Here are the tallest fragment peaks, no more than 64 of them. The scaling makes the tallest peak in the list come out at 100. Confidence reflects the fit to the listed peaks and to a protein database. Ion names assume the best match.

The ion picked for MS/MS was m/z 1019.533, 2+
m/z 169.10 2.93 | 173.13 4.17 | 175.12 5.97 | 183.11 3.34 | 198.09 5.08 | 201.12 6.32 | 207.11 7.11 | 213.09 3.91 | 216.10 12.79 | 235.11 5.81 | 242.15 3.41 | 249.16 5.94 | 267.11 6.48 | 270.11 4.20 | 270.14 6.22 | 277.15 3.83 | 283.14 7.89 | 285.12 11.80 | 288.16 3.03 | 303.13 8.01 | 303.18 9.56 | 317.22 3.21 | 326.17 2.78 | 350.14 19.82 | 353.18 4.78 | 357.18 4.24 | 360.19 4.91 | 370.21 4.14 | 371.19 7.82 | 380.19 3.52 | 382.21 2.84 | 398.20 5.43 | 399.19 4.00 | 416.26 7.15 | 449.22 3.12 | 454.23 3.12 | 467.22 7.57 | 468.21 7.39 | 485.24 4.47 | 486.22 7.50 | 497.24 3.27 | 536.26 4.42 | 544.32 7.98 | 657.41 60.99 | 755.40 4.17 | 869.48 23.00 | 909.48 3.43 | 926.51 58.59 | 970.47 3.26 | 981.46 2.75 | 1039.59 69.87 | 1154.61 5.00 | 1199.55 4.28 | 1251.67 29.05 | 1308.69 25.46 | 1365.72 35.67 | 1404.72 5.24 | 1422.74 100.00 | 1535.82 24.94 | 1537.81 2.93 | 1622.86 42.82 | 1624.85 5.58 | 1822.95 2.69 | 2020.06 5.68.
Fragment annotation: 175.12 -> y1 +R; 303.18 -> y3 +GA; 416.26 -> y4 +L; 544.32 -> y5 +Q; 657.41 -> y6 +L; 869.48 -> y8 +PD; 926.51 -> y9 +G; 1039.59 -> y10 +L; 1154.61 -> y11 +D; 1251.67 -> y12 +P; 1308.69 -> y13 +G; 1365.72 -> y14 +G; 1422.74 -> y15 +G; 1535.82 -> y16 +L; 1622.86 -> y17 +S; 216.10 -> b2 +QS; 303.13 -> b3 +S; 755.40 -> y7-NH3; 909.48 -> y9-NH3; 1404.72 -> y15-H2O; 198.09 -> b2-H2O; 285.12 -> b3-H2O; 398.20 -> b4-H2O; 399.19 -> b4-NH3; 485.24 -> b5-H2O; 486.22 -> b5-NH3; 981.46 -> b11-H2O; 173.13 -> int SI-CO; 183.11 -> int SI-H2O; 201.12 -> int SI; 213.09 -> int PD; 242.15 -> int LQ; 270.11 -> int GPD; 270.14 -> int SSI-H2O; 288.16 -> int SSI; 326.17 -> int PDL; 357.18 -> int DLQ; 370.21 -> int QLGA; 454.23 -> int PDLQ
Potential peptides:
#1 QSSISLGGGPDLGPDLQLGAR - 99%
Calculated mass: 2037.0491 Da; Explained intensity: 82%; Cleavages seen: 17 of 20; Precursor neutral mass: 2037.051 Da

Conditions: Protease for the digest: trypsin. MS instrument: Orbitrap Fusion Lumos.